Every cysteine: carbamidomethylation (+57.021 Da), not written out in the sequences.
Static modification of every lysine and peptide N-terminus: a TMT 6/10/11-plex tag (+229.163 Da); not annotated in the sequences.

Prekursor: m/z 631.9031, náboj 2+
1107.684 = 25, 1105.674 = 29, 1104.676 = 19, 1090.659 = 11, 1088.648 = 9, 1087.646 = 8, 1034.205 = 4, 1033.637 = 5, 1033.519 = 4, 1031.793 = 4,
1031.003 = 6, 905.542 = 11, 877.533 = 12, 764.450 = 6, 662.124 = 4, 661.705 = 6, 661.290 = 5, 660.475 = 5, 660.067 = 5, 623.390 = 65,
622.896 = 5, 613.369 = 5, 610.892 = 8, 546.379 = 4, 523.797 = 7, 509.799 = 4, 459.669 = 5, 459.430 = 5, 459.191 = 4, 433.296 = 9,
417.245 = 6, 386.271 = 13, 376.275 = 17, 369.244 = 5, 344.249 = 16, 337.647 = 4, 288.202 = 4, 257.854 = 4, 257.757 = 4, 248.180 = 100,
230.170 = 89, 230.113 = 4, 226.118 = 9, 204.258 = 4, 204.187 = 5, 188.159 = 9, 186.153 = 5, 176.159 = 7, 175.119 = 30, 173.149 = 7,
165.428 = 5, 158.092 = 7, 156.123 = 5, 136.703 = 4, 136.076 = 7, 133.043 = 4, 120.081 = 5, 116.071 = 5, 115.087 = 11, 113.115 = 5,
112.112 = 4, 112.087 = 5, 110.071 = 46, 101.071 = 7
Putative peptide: RLMSLGK (95%)
Elemental formula: C50[13C]8H105N13[15N]2O13S; Share of listed intensity explained: 30%; Source protein: Sarcosine dehydrogenase, mitochondrial (Sardh, Q99LB7); Position in protein: 168-174; Organism: Mus musculus; Measured neutral mass: 1261.792 Da
Peak labels:
1107.684 = 25 = ?, 1105.674 = 29 = ?, 1104.676 = 19 = ?, 1090.659 = 11 = ?, 1088.648 = 9 = ?, 1087.646 = 8 = ?, 1034.205 = 4 = ?, 1033.637 = 5 = ?, 1033.519 = 4 = ?, 1031.793 = 4 = ?,
1031.003 = 6 = ?, 905.542 = 11 = ?, 877.533 = 12 = y6, 764.450 = 6 = y5, 662.124 = 4 = ?, 661.705 = 6 = ?, 661.290 = 5 = ?, 660.475 = 5 = ?, 660.067 = 5 = ?, 623.390 = 65 = precursor-NH3 2+,
622.896 = 5 = precursor-H2O 2+, 613.369 = 5 = b3-NH3, 610.892 = 8 = ?, 546.379 = 4 = y3, 523.797 = 7 = ?, 509.799 = 4 = ?, 459.669 = 5 = ?, 459.430 = 5 = ?, 459.191 = 4 = ?, 433.296 = 9 = y2,
417.245 = 6 = ?, 386.271 = 13 = b1, 376.275 = 17 = y1, 369.244 = 5 = ?, 344.249 = 16 = ?, 337.647 = 4 = ?, 288.202 = 4 = ?, 257.854 = 4 = ?, 257.757 = 4 = ?, 248.180 = 100 = ?,
230.170 = 89 = tag ion, 230.113 = 4 = ?, 226.118 = 9 = ?, 204.258 = 4 = ?, 204.187 = 5 = ?, 188.159 = 9 = ?, 186.153 = 5 = ?, 176.159 = 7 = ?, 175.119 = 30 = ?, 173.149 = 7 = ?,
165.428 = 5 = ?, 158.092 = 7 = ?, 156.123 = 5 = ?, 136.703 = 4 = ?, 136.076 = 7 = ?, 133.043 = 4 = ?, 120.081 = 5 = ?, 116.071 = 5 = ?, 115.087 = 11 = ?, 113.115 = 5 = ?,
112.112 = 4 = ?, 112.087 = 5 = imm. R-NH3, 110.071 = 46 = ?, 101.071 = 7 = ?

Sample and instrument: Sample from Mus musculus. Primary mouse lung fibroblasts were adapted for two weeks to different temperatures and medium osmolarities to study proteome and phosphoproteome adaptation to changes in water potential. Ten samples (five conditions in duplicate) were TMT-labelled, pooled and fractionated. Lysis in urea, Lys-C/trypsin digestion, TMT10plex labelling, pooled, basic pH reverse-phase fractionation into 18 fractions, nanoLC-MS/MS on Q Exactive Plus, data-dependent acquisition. Sample conditions: material: primary lung fibroblasts; tmt channels: control, hypoosmotic, hyperosmotic, low temperature, high temperature (duplicates) mixed in one run. The digestion used trypsin. Peptides were fragmented with HCD.